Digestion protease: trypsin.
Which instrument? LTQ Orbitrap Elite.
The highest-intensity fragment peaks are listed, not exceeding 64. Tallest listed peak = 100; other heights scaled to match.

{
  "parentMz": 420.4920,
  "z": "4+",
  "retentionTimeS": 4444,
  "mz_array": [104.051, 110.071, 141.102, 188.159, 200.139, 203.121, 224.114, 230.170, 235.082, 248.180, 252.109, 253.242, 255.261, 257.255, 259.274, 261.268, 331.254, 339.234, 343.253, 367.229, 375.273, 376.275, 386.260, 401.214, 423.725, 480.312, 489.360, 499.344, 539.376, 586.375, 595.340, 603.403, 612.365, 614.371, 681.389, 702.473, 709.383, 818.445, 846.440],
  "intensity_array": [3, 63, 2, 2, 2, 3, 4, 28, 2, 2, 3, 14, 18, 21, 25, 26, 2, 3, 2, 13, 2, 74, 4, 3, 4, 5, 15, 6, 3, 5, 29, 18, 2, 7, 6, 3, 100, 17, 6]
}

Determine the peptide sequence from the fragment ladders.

The neutral mass calculated from the precursor m/z 420.4920 and charge 4+ is 1677.939 Da.

Start at 19.018 (water plus a proton) and follow the y series from the C-terminus:
y1 376.275: +357.257 = K(+229.16)
y2 489.360: +113.085 = L/I
y3 603.403: +114.043 = N
y4 702.473: +99.070 = V
What is left from the last y ion to MH+: 976.47 = residues not identified by this step

The b series is read from the N-terminus and starts from a proton (1.007):
b1 367.229: +366.222 = H with the terminal +229.16
b2 480.312: +113.083 = L/I
b3 595.340: +115.028 = D
b4 709.383: +114.043 = N
b5 846.440: +137.057 = H

Between the cleavages of b 846.440 and y 702.473, by the precursor mass: 131.04 = M

Result: (tmt)-HLDNHMVNIK(tmt), 1677.939 Da (calculated). The steps do not tell L from I, so the letters chosen there are not shown by the ladders.

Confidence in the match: very high
Identified fragments: 104.051 imm. M, 110.071 imm. H, 224.114 internal NH-CO, 230.170 intact tag, 252.109 internal NH, 339.234 a1, 367.229 b1, 376.275 y1, 423.725 b5++, 480.312 b2, 489.360 y2, 586.375 y3-NH3, 595.340 b3, 603.403 y3, 681.389 a4, 702.473 y4, 709.383 b4, 818.445 a5, 846.440 b5